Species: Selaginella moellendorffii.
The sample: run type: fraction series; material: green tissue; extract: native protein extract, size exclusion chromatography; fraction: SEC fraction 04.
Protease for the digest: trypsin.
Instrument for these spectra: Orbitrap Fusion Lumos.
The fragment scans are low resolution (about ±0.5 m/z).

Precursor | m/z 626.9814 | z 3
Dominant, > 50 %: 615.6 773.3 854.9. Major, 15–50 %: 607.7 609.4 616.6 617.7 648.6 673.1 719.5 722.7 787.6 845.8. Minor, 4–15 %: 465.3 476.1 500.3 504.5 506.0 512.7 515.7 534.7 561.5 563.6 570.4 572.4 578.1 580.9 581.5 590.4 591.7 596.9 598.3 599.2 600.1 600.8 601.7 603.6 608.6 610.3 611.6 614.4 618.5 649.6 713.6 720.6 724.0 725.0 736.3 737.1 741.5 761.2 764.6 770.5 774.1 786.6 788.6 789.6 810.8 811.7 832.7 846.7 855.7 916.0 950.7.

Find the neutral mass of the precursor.
Computed: 1877.922 Da. Method: (m/z − 1.00728) × 3.

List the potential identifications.
1) GNYTVM[+15.9949]HLDLASLDSVK, probability 99%

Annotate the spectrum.
y5 = 561.5, y6 +S = 648.6, y7 +A = 719.5, y8 +L = 832.7, y12^2 = 673.1, y13^2 +V = 722.7, y14^2 +T = 773.3, y15^2 +Y = 854.9, y15^3 = 570.4, b10^2 = 580.9, y6+i = 649.6, y7+i = 720.6

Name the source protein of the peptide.
NADPH-protochlorophyllide oxidoreductase (SELMODRAFT_142334, D8QZE8), residues 130 to 146 (other genes whose proteins hold it: 1).

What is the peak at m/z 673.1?
The identity of the m/z 673.1 peak is y12^2: the last 12 residues (MHLDLASLDSVK), charge 2+.